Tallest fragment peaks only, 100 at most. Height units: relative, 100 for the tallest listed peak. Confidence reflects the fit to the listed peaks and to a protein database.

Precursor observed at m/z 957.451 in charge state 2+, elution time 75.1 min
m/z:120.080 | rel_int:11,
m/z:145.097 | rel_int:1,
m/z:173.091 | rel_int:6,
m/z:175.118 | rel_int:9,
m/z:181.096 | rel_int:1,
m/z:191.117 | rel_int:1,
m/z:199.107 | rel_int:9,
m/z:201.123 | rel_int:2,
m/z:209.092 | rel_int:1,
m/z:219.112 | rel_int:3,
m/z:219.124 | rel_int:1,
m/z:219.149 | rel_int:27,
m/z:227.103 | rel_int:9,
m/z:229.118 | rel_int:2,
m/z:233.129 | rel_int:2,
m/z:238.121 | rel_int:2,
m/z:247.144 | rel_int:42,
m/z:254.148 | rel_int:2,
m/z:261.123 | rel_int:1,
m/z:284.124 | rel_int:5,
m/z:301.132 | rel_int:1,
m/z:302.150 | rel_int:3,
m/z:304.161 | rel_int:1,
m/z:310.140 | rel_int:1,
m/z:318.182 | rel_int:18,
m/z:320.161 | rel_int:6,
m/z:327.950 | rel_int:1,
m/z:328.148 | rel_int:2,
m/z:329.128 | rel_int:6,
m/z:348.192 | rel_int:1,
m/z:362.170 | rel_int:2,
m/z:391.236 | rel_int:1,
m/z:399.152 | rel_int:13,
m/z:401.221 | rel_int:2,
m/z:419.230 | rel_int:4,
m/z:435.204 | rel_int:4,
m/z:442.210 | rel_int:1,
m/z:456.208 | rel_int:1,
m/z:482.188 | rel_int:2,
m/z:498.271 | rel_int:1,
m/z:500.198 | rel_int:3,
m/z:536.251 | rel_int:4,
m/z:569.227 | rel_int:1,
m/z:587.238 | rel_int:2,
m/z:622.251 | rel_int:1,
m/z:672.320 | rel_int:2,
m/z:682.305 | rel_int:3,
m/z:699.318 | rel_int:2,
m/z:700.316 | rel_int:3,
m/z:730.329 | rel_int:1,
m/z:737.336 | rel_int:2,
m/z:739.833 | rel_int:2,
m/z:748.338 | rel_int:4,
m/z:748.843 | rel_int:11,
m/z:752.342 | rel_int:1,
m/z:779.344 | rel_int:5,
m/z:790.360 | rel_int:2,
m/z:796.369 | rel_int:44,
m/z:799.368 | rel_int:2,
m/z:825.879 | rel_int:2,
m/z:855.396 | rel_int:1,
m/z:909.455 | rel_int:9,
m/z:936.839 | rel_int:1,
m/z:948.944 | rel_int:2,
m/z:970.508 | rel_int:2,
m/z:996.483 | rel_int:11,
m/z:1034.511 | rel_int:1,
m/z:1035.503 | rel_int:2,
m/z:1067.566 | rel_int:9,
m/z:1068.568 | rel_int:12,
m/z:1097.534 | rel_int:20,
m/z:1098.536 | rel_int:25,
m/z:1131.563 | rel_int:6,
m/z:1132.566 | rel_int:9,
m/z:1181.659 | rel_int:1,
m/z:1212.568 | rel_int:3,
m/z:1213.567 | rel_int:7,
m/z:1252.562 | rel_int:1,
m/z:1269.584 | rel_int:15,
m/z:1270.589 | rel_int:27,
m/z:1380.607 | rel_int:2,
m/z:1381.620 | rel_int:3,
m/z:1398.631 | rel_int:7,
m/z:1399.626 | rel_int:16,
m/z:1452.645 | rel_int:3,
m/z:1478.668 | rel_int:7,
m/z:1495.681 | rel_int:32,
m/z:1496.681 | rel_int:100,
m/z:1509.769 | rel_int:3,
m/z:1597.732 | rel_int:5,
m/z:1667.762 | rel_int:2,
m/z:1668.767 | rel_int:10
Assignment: VFATPEGDTSLPYTMER
Certainty: very high, 99%
Modified residues: none
Chemical formula: C84H128N20O29S
Calculated monoisotopic mass: 1912.8877 Da
Bond coverage: 15 of 16
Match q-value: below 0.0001
Source protein: Rhoptry kinase family protein ROP11 (Incomplete catalytic triad) (ROP11, S8G6C2)
Protein's organism: Toxoplasma gondii
Measured neutral mass: 1912.887 Da
Peak assignments: 120.080 immonium F, 145.097 int. AT-CO, 173.091 int. AT, 175.118 y1, 181.096 int. TP-H2O, 191.117 int. FA-CO, 199.107 int. TP, 201.123 int. SL, 209.092 int. PE-H2O, 219.112 int. FA, 219.149 a2, 227.103 int. PE, 233.129 int. PY-CO, 247.144 b2, 261.123 int. PY, 284.124 int. PEG, 302.150 int. FAT-H2O, 304.161 y2, 318.182 b3, 320.161 int. FAT, 362.170 int. PYT, 391.236 a4, 399.152 int. PEGD, 401.221 b4-H2O, 419.230 b4, 435.204 y3, 498.271 b5-H2O, 500.198 int. PEGDT, 536.251 y4, 699.318 y5, 739.833 y13-NH3 2+, 748.338 y13 2+, 779.344 y6-NH3, 790.360 y14-NH3 2+, 796.369 y6, 799.368 b8-H2O, 825.879 y15-NH3 2+, 909.455 y7, 948.944 prec-NH3 2+, 996.483 y8, 1097.534 y9, 1098.536 y9 isotope, 1212.568 y10, 1252.562 y11-NH3, 1269.584 y11, 1380.607 y12-H2O, 1398.631 y12, 1478.668 y13-NH3, 1495.681 y13, 1667.762 y15

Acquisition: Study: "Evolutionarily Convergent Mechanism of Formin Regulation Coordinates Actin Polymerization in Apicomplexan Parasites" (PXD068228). The sample was obtained from Toxoplasma gondii ME49. Conditions of this sample: strain: ME49; extract: in-gel tryptic digest. Digested with trypsin. MS/MS acquired on Orbitrap Eclipse.